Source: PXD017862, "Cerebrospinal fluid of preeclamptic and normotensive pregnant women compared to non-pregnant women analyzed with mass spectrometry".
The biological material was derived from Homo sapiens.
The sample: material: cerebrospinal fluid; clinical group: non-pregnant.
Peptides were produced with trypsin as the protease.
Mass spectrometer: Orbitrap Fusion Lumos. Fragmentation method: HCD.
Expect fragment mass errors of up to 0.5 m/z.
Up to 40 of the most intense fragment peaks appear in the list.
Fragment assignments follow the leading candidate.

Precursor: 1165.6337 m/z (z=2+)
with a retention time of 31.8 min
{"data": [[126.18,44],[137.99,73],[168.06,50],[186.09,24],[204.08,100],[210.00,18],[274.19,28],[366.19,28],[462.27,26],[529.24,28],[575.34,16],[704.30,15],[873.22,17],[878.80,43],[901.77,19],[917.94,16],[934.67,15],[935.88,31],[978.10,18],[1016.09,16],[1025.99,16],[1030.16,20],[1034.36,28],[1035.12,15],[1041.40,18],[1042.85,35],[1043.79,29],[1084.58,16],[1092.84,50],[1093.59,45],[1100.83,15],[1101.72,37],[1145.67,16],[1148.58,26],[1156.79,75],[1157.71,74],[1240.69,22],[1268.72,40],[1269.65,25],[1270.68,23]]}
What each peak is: [(462.27, "y4"), (529.24, "b5"), (575.34, "y5"), (704.30, "y6"), (878.80, "b17²⁺"), (901.77, "y17²⁺"), (934.67, "y8"), (1030.16, "y19²⁺"), (1041.40, "b11"), (1092.84, "b21²⁺"), (1156.79, "parent-H2O²⁺"), (1240.69, "a13"), (1268.72, "b13"), (1269.65, "b13 13C")]
Candidates, best first:
  GLTTRPGSGLTNIKTEEISEVK (99%)
Formula: C99H172N28O36; Calculated monoisotopic mass: 2329.2489 Da; Precursor error: +1.7 ppm; Matched intensity: 33%; Backbone bonds with an ion: 9 of 21; Source protein: Amyloid-beta precursor protein (APP, P05067); Species: Homo sapiens; Neutral mass: 2329.253 Da